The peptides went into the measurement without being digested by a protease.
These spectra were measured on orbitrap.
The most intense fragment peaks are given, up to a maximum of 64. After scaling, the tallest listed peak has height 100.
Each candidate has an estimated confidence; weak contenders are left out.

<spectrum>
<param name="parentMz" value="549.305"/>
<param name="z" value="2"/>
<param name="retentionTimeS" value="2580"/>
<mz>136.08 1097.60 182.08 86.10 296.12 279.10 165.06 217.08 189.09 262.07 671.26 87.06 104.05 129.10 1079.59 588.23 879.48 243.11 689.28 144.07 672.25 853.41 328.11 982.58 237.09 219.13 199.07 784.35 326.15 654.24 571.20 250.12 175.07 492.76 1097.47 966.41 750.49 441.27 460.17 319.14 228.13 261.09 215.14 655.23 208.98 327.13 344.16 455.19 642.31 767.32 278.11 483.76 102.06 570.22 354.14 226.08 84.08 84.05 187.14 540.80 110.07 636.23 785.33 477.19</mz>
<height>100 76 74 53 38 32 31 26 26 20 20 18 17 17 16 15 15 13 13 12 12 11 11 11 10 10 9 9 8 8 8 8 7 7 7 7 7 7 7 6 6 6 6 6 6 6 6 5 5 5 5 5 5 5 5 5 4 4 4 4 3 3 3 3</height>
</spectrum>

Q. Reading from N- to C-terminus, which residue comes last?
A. Leucine or isoleucine, written L/I.

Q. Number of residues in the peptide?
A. Peptide length = 9 residues.

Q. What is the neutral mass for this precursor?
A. 1096.595 Da, the result of (m/z minus 1.00728) times 2.

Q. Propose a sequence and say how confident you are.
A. DTMKKFKSL, 0.99

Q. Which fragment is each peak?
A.
- 219.13: y2
- 750.49: y6
- 441.27: y7²⁺
- 982.58: y8
- 217.08: b2
- 879.48: b7
- 483.76: b8²⁺
- 199.07: b2-H2O
- 189.09: a2
- 1097.60: precursor
- 84.08: imm K-NH3
- 86.10: imm L/I
- 104.05: imm M

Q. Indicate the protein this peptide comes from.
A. Mediator of RNA polymerase II transcription subunit 10 (MED10, Q9BTT4), residues 100 to 108.

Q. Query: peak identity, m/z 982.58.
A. The signal at m/z 982.58 corresponds to y8, namely the last 8 residues (TMKKFKSL), charge 1+.

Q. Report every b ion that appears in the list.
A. b2, b7 and b8.

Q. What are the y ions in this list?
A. y2, y6, y7 and y8.